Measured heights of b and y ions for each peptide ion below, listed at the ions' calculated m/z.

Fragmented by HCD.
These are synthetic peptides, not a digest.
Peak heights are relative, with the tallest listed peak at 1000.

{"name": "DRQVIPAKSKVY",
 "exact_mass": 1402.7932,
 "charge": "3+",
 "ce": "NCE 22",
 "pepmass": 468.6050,
 "mz": [182.081,250.135,281.150,306.677,312.689,355.203,396.734,400.194,453.276,496.277,499.262,562.333,611.867,612.346,624.372,695.409,780.436,792.461],
 "intensity": [221,58,47,140,23,58,884,105,58,81,1000,140,302,686,81,58,47,721],
 "label": ["y1","b4 2+","y2","b5 2+","y5 2+","b6 2+","y7 2+","b3","y8 2+","y4","b4","b10 2+","b11 2+","b5","y5","y6","b7","y7"]}

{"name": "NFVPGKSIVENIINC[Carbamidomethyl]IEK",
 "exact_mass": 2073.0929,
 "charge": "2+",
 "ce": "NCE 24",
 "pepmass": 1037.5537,
 "mz": [262.119,276.155,361.187,549.270,643.356,663.313,730.388,776.397,843.472,857.464,906.998,942.541,964.501,980.532,1003.524,1132.567,1231.635,1344.719,1411.794,1431.751,1713.920],
 "intensity": [180,20,270,20,10,50,20,20,40,1000,140,20,40,20,40,40,50,10,20,60,120],
 "label": ["b2","y2","b3","y4","b6","y5","b7","y6","b8","y15 2+","y16 2+","b9","b17 2+","y17 2+","y8","y9","y10","y11","b13","y12","y15"]}

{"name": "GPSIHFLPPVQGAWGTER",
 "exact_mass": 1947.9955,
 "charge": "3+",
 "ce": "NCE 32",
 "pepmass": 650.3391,
 "mz": [155.081,175.119,242.114,304.162,324.659,376.708,405.209,425.235,452.717,462.231,473.761,492.257,523.295,550.778,587.324,599.304,615.835,639.325,648.310,651.354,719.347,752.409,776.369,849.462,904.427,1003.496,1045.583,1100.548,1173.641,1197.601,1301.700],
 "intensity": [20,130,10,30,40,30,60,520,20,490,260,40,40,40,30,310,60,90,530,20,190,480,1000,100,650,120,210,90,20,20,30],
 "label": ["b2","y1","b3","y2","y5 2+","b7 2+","y3","b8 2+","y8 2+","y4","b9 2+","b5","b10 2+","y10 2+","b11 2+","y11 2+","b12 2+","b6","y5","b13 2+","y6","b7","y7","b8","y8","y9","b10","y10","b11","y11","b13"]}

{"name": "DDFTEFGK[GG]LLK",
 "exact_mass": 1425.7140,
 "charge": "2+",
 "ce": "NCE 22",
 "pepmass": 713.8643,
 "mz": [147.113,231.061,260.197,373.281,378.130,479.177,525.303,598.837,608.220,615.419,656.351,672.440,755.288,812.310,819.509,948.551,1049.599,1054.448,1167.532,1196.667,1280.616],
 "intensity": [600,170,290,270,330,350,110,880,290,130,230,850,330,60,1000,720,830,180,230,110,560],
 "label": ["y1","b2","y2","y3","b3","b4","y8 2+","y9 2+","b5","y4","y10 2+","y5","b6","b7","y6","y7","y8","b8","b9","y9","b10"]}